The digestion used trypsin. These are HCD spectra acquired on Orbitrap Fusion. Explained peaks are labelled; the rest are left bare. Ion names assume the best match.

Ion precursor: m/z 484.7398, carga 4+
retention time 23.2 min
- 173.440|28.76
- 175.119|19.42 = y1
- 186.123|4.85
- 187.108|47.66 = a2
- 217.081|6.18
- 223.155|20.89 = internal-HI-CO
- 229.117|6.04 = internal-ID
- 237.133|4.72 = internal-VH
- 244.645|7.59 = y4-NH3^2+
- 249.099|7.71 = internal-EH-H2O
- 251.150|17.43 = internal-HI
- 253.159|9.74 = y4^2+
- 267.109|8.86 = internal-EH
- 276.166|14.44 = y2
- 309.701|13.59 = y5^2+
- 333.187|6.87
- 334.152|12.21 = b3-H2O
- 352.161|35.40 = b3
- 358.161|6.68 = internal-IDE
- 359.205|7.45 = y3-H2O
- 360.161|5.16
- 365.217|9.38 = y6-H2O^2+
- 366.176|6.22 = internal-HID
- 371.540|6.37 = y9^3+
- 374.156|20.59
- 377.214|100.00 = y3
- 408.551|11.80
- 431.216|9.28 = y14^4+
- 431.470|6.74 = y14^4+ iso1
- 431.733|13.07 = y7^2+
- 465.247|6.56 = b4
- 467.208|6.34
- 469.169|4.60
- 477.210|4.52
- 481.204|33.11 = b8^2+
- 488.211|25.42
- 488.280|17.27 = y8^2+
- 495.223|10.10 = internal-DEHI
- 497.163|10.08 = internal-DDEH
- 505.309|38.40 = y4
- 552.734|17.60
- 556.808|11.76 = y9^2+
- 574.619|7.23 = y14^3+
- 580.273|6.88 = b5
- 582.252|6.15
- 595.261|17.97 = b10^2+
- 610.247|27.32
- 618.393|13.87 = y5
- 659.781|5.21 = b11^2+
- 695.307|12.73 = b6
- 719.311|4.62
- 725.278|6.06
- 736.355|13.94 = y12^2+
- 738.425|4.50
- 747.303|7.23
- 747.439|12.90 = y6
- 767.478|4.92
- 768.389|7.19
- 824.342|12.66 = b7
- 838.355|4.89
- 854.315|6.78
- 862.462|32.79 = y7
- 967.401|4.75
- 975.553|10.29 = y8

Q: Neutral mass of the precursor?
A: By the relation M = (m/z − 1.00728) × 4, M is 1934.930 Da.

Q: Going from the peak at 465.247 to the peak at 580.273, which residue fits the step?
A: The step is 115.026; aspartate (D) has residue mass 115.027 and matches it.

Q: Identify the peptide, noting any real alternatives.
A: DVHIDDEHIDELKTTR
Posterior probability: 99%
Lower-ranked matches: none